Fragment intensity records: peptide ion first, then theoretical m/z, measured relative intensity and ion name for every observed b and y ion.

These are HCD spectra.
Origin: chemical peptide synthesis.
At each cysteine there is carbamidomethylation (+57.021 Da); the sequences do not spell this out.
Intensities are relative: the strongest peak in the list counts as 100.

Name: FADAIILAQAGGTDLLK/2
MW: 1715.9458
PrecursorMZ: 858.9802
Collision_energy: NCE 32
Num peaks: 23
147.113 10 y1
219.113 22 b2
260.197 11 y2
334.140 90 b3
373.281 14 y3
405.177 90 b4
488.308 12 y4
518.261 66 b5
600.353 2 y12^2+
631.345 29 b6
646.377 15 y6
703.398 58 y7
744.429 6 b7
774.436 50 y8
815.466 4 b8
902.494 32 y9
943.525 2 b9
973.531 98 y10
1086.615 100 y11
1199.699 99 y12
1312.783 15 y13
1383.821 4 y14
1498.848 4 y15

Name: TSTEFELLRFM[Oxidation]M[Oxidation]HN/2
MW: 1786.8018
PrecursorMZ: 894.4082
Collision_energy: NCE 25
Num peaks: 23
133.061 6 y1
270.120 40 y2
417.155 18 y3
419.177 11 b4
564.190 6 y4
566.246 8 b5
685.323 32 y10^2+
695.288 14 b6
711.259 23 y5
749.844 9 y11^2+
759.852 8 b12^2+
800.368 23 y12^2+
808.372 11 b7
828.381 100 b13^2+
843.884 7 y13^2+
867.360 34 y6
980.444 24 y7
1077.557 42 b9
1093.528 13 y8
1222.571 15 y9
1369.639 9 y10
1371.661 15 b11
1518.697 11 b12

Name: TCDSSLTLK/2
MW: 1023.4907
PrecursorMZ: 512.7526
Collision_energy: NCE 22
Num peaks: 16
147.113 6 y1
260.197 4 y2
262.086 58 b2
361.245 6 y3
377.113 10 b3
462.229 35 y8^2+
464.145 2 b4
474.329 2 y4
551.177 1 b5
561.361 5 y5
648.393 17 y6
664.261 1 b6
763.420 100 y7
765.308 1 b7
878.392 1 b8
923.450 9 y8

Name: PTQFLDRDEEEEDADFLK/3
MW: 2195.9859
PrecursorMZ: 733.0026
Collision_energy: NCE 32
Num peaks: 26
147.113 69 y1
199.108 55 b2
260.197 49 y2
327.166 28 b3
407.265 50 y3
474.235 15 b4
522.292 11 y4
551.762 6 b9^2+
593.329 34 y5
616.283 10 b10^2+
680.804 7 b11^2+
702.346 5 b6
708.356 15 y6
745.326 9 b12^2+
748.331 27 y12^2+
802.839 15 b13^2+
805.844 20 y13^2+
837.399 16 y7
862.386 43 y14^2+
895.871 24 b15^2+
935.921 79 y15^2+
966.441 15 y8
999.950 64 y16^2+
1050.474 100 y17^2+
1095.484 8 y9
1231.559 7 b10

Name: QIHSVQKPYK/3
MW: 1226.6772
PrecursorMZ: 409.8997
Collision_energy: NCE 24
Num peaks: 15
147.113 39 y1
204.118 7 y3^2+
242.150 7 b2
283.158 6 b5^2+
310.176 15 y2
407.229 100 y3
425.245 56 y7^2+
493.775 97 y8^2+
535.324 22 y4
541.293 23 b9^2+
550.317 11 y9^2+
565.309 18 b5
663.382 30 y5
762.451 7 y6
849.483 11 y7

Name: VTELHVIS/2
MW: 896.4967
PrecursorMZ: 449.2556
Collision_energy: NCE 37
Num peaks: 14
106.050 14 y1
110.071 81 immonium H
201.123 24 b2
219.134 7 y2
290.658 11 b5^2+
330.166 7 b3
340.192 1 b6^2+
443.250 6 b4
455.261 20 y4
568.345 5 y5
580.309 100 b5
679.377 9 b6
697.388 3 y6
798.436 6 y7

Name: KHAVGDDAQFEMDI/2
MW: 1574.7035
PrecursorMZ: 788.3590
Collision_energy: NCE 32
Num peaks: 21
132.102 7 y1
247.129 55 y2
266.161 15 b2
337.198 7 b3
378.169 23 y3
397.693 4 b8^2+
436.267 21 b4
461.723 45 b9^2+
493.288 4 b5
535.257 38 b10^2+
599.778 67 b11^2+
608.315 14 b6
665.298 13 b12^2+
722.812 11 b13^2+
723.342 27 b7
794.379 33 b8
922.438 100 b9
1069.506 42 b10
1198.549 50 b11
1329.589 14 b12
1444.616 4 b13

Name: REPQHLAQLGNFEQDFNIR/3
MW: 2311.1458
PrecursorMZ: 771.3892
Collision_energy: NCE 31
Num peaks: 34
175.119 33 y1
286.151 10 b2
288.203 5 y2
324.664 58 b5^2+
381.206 46 b6^2+
383.204 4 b3
402.246 5 y3
416.725 51 b7^2+
480.754 100 b8^2+
511.262 28 b4
537.296 25 b9^2+
549.314 25 y4
565.807 12 b10^2+
622.828 26 b11^2+
648.321 37 b5
664.341 16 y5
696.363 14 b12^2+
760.884 4 b13^2+
761.405 16 b6
792.400 30 y6
832.442 23 b7
882.427 5 b15^2+
901.453 4 y15^2+
921.442 31 y7
960.501 11 b8
1068.511 18 y8
1069.524 8 b18^2+
1078.530 27 y18^2+
1182.554 14 y9
1239.575 49 y10
1352.659 16 y11
1480.718 7 y12
1551.755 13 y13
1664.839 4 y14

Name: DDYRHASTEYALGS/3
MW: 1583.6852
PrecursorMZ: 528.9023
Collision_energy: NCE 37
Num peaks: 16
106.050 44 y1
163.071 33 y2
344.146 11 b5^2+
379.664 11 b6^2+
423.180 19 b7^2+
473.704 14 b8^2+
538.226 100 b9^2+
550.226 6 b4
619.757 30 b10^2+
655.276 7 b11^2+
687.284 7 b5
758.322 13 b6
946.401 3 b8
1075.444 25 b9
1238.507 2 b10
1309.544 4 b11

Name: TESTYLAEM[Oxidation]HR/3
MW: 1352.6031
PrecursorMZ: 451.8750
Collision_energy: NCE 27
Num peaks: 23
156.593 1 y2^2+
175.119 12 y1
230.110 4 y3^2+
231.098 61 b2
294.632 3 y4^2+
312.178 11 y2
318.130 5 b3
330.150 14 y5^2+
386.692 25 y6^2+
419.177 2 b4
459.213 19 y3
468.224 43 y7^2+
518.748 19 y8^2+
562.264 100 y9^2+
582.241 3 b5
588.256 40 y4
590.253 2 b10^2+
626.785 15 y10^2+
659.293 92 y5
695.325 1 b6
772.377 39 y6
935.440 15 y7
1036.488 1 y8

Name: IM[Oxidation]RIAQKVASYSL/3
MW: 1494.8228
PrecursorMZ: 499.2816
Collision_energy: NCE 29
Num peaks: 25
132.102 100 y1
209.118 1 b3^2+
219.134 80 y2
261.127 3 b2
265.660 1 b4^2+
301.178 1 b5^2+
365.207 2 b6^2+
382.197 1 y3
429.255 7 b7^2+
478.789 8 b8^2+
483.766 1 y9^2+
514.308 11 b9^2+
530.312 8 b4
540.308 2 y10^2+
557.824 15 b10^2+
601.349 17 b5
618.359 3 y11^2+
639.355 15 b11^2+
682.871 14 b12^2+
691.877 7 y12^2+
729.408 21 b6
767.430 1 y7
857.503 4 b7
956.571 3 b8
1027.608 1 b9

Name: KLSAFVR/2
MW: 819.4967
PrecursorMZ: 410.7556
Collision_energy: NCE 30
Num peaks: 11
175.119 9 y1
242.186 6 b2
274.187 2 y2
329.218 1 b3
346.708 1 y6^2+
421.256 4 y3
492.293 8 y4
547.324 1 b5
579.325 100 y5
646.392 1 b6
692.409 62 y6

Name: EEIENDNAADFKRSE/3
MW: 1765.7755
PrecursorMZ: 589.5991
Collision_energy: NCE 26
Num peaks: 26
148.060 1 y1
235.092 1 y2
259.092 19 b2
260.148 1 y4^2+
333.682 4 y5^2+
372.177 2 b3
391.194 5 y3
391.196 5 y6^2+
426.714 3 y7^2+
462.233 4 y8^2+
501.219 1 b4
519.254 12 y9^2+
576.768 25 y10^2+
633.789 80 y11^2+
666.357 4 y5
698.310 100 y12^2+
754.852 46 y13^2+
781.384 4 y6
810.368 1 b14^2+
819.374 2 y14^2+
844.332 1 b7
852.421 4 y7
923.458 1 y8
1037.501 1 y9
1152.528 1 y10
1266.571 1 y11